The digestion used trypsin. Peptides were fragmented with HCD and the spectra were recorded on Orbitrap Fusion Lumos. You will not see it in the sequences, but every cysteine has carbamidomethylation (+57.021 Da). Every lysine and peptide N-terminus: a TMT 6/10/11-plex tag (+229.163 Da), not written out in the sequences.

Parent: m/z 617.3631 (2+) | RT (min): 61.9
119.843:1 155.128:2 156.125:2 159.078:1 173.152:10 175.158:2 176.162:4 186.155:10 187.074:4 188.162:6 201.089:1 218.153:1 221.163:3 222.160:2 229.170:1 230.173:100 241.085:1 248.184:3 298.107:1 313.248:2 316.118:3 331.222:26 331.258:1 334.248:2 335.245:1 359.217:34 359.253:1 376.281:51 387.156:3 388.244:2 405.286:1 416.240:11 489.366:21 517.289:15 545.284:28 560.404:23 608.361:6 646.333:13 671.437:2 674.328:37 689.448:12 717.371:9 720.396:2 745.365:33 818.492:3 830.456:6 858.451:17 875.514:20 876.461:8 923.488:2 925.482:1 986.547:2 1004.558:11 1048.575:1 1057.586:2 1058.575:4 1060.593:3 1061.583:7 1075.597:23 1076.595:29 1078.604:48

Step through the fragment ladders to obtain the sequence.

With a charge of 2+, the precursor at m/z 617.3631 amounts to 1232.712 Da as a neutral molecule.

The y-ion series, read from the C-terminus, with a start of 19.018 (water plus a proton):
y1 376.281: +357.263 = K(+229.16)
y2 489.366: +113.085 = L/I
y3 560.404: +71.038 = A
y4 689.448: +129.044 = E
y5 818.492: +129.044 = E
y6 875.514: +57.022 = G
Remaining mass between the last y ion and MH+: 358.20 = E with the terminal +229.16

b series, read from the N-terminus, beginning at a proton (1.007):
b1 359.217: +358.210 = E with the terminal +229.16
b2 416.240: +57.023 = G
b3 545.284: +129.044 = E
b4 674.328: +129.044 = E
b5 745.365: +71.037 = A
b6 858.451: +113.086 = L/I
(MH+ - H2O) less the final b ion: 357.26 = K(+229.16)

The peptide in the match is EGEEALK, at 1232.702 Da by calculation. Note that the steps do not separate L from I.

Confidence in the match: 99%
Identified fragments:
159.078	int(GE-28)
187.074	int(GE)
201.089	int(EA)
230.173	whole tag
298.107	int(GEE-18)
316.118	int(GEE)
331.222	a1
359.217	b1
359.253	y1-17
376.281	y1
387.156	int(GEEA)
388.244	a2
416.240	b2
489.366	y2
517.289	a3
545.284	b3
560.404	y3
608.361	precursor-18^2+
646.333	a4
671.437	y4-18
674.328	b4
689.448	y4
717.371	a5
745.365	b5
818.492	y5
830.456	a6
858.451	b6
875.514	y6